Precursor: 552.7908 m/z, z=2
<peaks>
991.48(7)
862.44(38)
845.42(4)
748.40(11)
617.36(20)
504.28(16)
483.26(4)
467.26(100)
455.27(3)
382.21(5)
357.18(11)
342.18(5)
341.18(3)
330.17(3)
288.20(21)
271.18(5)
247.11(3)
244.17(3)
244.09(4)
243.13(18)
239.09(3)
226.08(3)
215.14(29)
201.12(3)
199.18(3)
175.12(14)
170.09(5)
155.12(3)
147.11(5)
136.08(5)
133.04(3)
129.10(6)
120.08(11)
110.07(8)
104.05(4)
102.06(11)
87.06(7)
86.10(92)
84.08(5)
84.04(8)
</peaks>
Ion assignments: 84.04 -> immonium E-18, 86.10 -> immonium L/I, 87.06 -> immonium N, 102.06 -> immonium E, 104.05 -> immonium M, 175.12 -> y1, 201.12 -> LS internal, 215.14 -> a2, 226.08 -> EN-18 internal, 243.13 -> b2, 244.09 -> EN internal, 271.18 -> y2-17, 288.20 -> y2, 357.18 -> b3, 504.28 -> y4, 617.36 -> y5, 748.40 -> y6, 845.42 -> y7-17, 862.44 -> y7, 991.48 -> y8
Call: LENMLSELR (prob. 99%)
Elemental formula: C46H81N13O16S
Calculated mass: 1103.5645 Da
Error: +2.3 ppm
Bond coverage: 7 of 8
Neutral mass: 1103.567 Da

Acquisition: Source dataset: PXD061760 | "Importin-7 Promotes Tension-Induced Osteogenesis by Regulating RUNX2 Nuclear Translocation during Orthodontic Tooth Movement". The sample was prepared from Rattus norvegicus. The sample: material: bone marrow mesenchymal stem cells (lysate); pull-down: anti-IPO7 antibody; extract: immunoprecipitate. The enzyme used for digestion was trypsin. Instrument | Q Exactive. Fragments with a clear isotope pattern were recalculated as singly charged ions.